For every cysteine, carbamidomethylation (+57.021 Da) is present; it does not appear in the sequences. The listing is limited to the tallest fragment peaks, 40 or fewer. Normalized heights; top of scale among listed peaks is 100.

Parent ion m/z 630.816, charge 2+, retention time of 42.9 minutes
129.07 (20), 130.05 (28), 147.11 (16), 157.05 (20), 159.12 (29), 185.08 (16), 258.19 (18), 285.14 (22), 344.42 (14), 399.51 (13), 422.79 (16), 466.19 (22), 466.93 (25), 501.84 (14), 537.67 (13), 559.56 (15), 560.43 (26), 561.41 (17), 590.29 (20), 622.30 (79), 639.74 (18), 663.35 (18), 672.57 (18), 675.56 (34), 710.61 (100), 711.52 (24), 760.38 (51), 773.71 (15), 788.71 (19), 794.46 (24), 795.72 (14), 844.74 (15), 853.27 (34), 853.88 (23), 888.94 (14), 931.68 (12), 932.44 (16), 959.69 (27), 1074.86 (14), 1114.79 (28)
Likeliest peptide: WDDAVRELEK (almost certain, 99%)
PTMs: none
Explained intensity: 21%
Cleavages seen: 3 of 9
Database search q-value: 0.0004
Interpreted peaks: 129.07 = y(1)-H2O; 130.05 = y(1)-NH3; 147.11 = y(1); 258.19 = y(2)-H2O; 422.79 = y(7) 2+; 622.30 = prec-H2O 2+; 959.69 = y(8)

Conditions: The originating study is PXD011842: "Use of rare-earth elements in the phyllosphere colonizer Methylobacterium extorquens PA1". The analysed material came from Methylorubrum extorquens PA1. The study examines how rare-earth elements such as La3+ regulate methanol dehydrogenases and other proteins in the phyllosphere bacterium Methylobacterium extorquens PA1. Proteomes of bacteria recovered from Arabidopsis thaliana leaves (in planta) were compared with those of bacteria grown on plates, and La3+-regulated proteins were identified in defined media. Experimental condition: strain: PA1; material: bacterial cells. For digestion, trypsin was used. Acquired on Orbitrap Fusion with HCD. Fragment masses are of low resolution, good to about 0.5 m/z.